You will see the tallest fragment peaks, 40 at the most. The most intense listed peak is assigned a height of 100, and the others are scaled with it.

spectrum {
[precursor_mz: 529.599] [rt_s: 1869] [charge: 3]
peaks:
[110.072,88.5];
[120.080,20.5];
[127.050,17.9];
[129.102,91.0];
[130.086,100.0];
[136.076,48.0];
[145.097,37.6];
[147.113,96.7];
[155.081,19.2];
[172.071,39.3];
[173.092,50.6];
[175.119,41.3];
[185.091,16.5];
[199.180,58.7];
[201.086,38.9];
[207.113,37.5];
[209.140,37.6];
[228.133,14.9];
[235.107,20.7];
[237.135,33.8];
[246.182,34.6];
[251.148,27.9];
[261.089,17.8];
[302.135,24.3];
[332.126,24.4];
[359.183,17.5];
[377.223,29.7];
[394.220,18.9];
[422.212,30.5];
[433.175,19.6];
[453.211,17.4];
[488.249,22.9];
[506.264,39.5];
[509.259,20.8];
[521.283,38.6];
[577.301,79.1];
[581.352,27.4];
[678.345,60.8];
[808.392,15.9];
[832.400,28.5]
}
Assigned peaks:
mz,ion
147.113,y(1) +K
246.182,y(2) +V
377.223,y(3) +M
506.264,y(4) +E
577.301,y(5) +A
678.345,y(6) +T
172.071,b(2) +GN
422.212,b(4) +IH
521.283,b(5) +V
808.392,b(8) +TDA
129.102,y(1)-H2O
130.086,y(1)-NH3
488.249,y(4)-H2O
394.220,a(4)
145.097,internal-AT-CO
155.081,internal-AT-H2O
173.092,internal-AT
201.086,internal-AE
209.140,internal-HV-CO
228.133,internal-NI
237.135,internal-HV
251.148,internal-IH
261.089,internal-EM
302.135,internal-TAE
332.126,internal-AEM
433.175,internal-TAEM
453.211,internal-HVTD
110.072,H immonium
Top candidate: GNIHVTDATTAEMVK
Estimated confidence: secure
Mods: none | Theoretical neutral mass: 1585.7770 Da | Explained intensity: 76% | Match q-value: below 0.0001 | Protein's organism: Priestia megaterium | Neutral mass: 1585.775 Da

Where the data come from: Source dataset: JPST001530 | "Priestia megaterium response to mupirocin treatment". Sample species: Priestia megaterium NBRC 15308 = ATCC 14581. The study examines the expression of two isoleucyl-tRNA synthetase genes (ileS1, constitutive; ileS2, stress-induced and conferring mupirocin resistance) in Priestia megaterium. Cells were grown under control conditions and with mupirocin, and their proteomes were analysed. Sample conditions: strain: NBRC 15308 (ATCC 14581). Digestion protease: trypsin. Measured on Q Exactive.